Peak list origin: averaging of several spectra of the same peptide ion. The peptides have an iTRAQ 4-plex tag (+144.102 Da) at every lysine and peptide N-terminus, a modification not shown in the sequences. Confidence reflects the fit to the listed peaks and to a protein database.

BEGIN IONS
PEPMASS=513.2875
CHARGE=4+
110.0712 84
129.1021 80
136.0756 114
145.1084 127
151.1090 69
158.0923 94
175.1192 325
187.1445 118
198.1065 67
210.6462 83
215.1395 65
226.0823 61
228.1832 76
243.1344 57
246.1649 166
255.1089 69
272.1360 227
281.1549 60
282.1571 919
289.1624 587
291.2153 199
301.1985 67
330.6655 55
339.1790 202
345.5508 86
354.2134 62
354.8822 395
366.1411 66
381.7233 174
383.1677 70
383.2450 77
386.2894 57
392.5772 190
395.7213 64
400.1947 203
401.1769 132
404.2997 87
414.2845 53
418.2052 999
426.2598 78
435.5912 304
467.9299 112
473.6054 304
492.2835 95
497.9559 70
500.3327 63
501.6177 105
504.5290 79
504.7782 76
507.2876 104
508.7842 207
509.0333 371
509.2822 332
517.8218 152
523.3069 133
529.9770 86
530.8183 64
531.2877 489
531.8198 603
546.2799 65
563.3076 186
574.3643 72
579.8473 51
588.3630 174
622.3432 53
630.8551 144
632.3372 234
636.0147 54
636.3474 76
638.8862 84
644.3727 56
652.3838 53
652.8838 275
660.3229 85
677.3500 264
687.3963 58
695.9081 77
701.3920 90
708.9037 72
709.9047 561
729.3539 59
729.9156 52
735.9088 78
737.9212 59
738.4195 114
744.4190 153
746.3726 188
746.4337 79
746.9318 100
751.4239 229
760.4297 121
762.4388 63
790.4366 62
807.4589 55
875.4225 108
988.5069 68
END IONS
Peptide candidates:
  RFDNIKLENTIENR (0.99)
Mods: only the fixed ones
Calculated monoisotopic mass: 2049.1211 Da
Share of listed intensity explained: 74%
Bond coverage: 12 of 13
Source protein: Fructose-bisphosphate aldolase (FBPA, Q7KQL9)
Location: 49-62
Protein's organism: Plasmodium falciparum
Fragment annotation: 418.2052 [y(3)]; 282.1571 [b(3)++]; 531.8198 [b(6)++]; 289.1624 [y(2)]; 709.9047 [b(9)++]; 531.2877 [y(4)]; 354.8822 [b(6)+++]; 509.0333 [prec-NH3++++]; 509.2822 [prec-NH3++++ M+1]; 175.1192 [y(1)]; 473.6054 [b(9)+++]; 435.5912 [b(8)+++]; 652.8838 [b(8)++]; 677.3500 [b(4)]; 632.3372 [y(5)]; 751.4239 [b(10)-H2O++]; 272.1360 [y(2)-NH3]; 508.7842 [prec-H2O++++]; 400.1947 [y(3)-H2O]; 339.1790 [b(4)++]; 392.5772 [b(7)+++]; 563.3076 [b(3)]; 588.3630 [b(7)++]; 744.4190 [y(11)++]; 630.8551 [y(9)++]; 523.3069 [b(6)-NH3++]; 401.1769 [y(3)-NH3]; 145.1084 [whole tag]; 760.4297 [b(10)++]; 187.1445 [int. TI-CO]; 875.4225 [y(7)]; 507.2876 [b(10)+++]; 158.0923 [y(1)-NH3]; 701.3920 [b(9)-NH3++]; 660.3229 [b(4)-NH3]; 735.9088 [y(11)-NH3++]; 151.1090 [b(1)++]; 988.5069 [y(8)]; 215.1395 [int. TI]; 546.2799 [b(3)-NH3]; 395.7213 [b(5)++]; 500.3327 [int. NIK]; 762.4388 [a(5)]; 790.4366 [b(5)]; 729.3539 [y(6)-NH3]; 687.3963 [y(10)++]; 243.1344 [int. LE]; 386.2894 [int. IK]; 644.3727 [b(8)-NH3++]; 330.6655 [b(4)-NH3++]; 622.3432 [y(9)-NH3++]; 579.8473 [b(7)-NH3++]

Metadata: The material is from Plasmodium falciparum. Acquired with HCD fragmentation.